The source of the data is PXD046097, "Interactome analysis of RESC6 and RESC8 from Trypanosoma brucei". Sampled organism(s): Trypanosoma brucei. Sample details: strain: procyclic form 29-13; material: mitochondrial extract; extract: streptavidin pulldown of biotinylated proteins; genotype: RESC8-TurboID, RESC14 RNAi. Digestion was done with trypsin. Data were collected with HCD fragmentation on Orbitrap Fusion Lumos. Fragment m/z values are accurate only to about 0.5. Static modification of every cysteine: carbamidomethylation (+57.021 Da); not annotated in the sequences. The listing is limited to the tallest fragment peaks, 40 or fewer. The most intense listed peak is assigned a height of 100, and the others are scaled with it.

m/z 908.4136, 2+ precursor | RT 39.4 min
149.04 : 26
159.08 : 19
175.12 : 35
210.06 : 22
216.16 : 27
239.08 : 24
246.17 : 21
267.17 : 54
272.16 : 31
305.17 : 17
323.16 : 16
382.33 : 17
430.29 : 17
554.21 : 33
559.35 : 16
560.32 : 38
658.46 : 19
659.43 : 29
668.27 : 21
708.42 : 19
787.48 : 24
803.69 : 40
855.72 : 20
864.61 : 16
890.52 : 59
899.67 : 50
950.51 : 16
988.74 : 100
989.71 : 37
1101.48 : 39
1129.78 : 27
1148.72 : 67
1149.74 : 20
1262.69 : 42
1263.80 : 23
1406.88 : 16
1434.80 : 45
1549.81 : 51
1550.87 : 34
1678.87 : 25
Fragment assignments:
175.12: y(1)
239.08: a(2)
246.17: y(2)
267.17: b(2)
382.33: b(3)
430.29: y(4)
554.21: b(5)
559.35: y(5)
658.46: y(6)
668.27: b(6)
787.48: y(7)
899.67: prec-H2O(2+)
950.51: y(8)
1148.72: y(10)
1149.74: y(10) isotope
1262.69: y(11)
1263.80: y(11) isotope
1434.80: y(13)
1549.81: y(14)
1550.87: y(14) isotope
1678.87: y(15)
Sequence: HEDGDNPTYEVELAAR [99%]
Molecular formula: C76H114N22O30; Calculated monoisotopic mass: 1814.8071 Da; Precursor mass error: +3.0 ppm; Cleavages seen: 12 of 15; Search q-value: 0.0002; From protein: Carbamoyl phosphate synthase arginine-specific large chain (Tb05.6E7.720, Q57U86); Species: Trypanosoma brucei; Precursor neutral mass: 1814.813 Da; Order not shown by the fragments: G4-D5, P7-T8, L13-A14